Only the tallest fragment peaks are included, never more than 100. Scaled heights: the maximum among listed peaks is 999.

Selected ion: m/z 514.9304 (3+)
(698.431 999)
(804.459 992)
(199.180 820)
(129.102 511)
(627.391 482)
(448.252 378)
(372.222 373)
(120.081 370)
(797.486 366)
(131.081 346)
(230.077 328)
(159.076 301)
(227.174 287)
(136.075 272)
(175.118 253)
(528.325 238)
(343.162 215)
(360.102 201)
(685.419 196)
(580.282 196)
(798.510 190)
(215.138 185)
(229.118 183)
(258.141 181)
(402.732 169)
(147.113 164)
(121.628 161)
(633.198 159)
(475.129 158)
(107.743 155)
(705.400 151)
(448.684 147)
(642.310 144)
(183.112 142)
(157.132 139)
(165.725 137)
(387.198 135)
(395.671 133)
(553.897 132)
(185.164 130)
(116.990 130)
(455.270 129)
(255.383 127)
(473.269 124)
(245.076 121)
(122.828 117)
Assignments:
- y1 +K, 147.113
- y4 +QRP, 528.325
- y5 +V, 627.391
- y6 +A, 698.431
- y7 +V, 797.486
- b2 +TG, 159.076
- b6, 633.198
- y1-H2O, 129.102
- a2, 131.081
- internal-DDE, 360.102
- internal-AVQR, 455.270
- internal-DDED, 475.129
Candidates:
  TGDDEDLVAVQRPK (99%)
Modified residues: none
Precursor mass error: +0.5 ppm
Explained intensity: 34%
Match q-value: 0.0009
Residues the ladder does not order: T1-G2, D3-D6, Q11-P13
Likely also present: NDIVITPQK (2+), giving b2 230.077, b3 343.162, y3 372.222, y4 473.269, y6 685.419, y7 798.510

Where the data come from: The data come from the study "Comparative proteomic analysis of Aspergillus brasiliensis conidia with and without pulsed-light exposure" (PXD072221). This sample is of Aspergillus brasiliensis CBS 101740 origin. Cleaved with trypsin. Instrument = Q Exactive HF.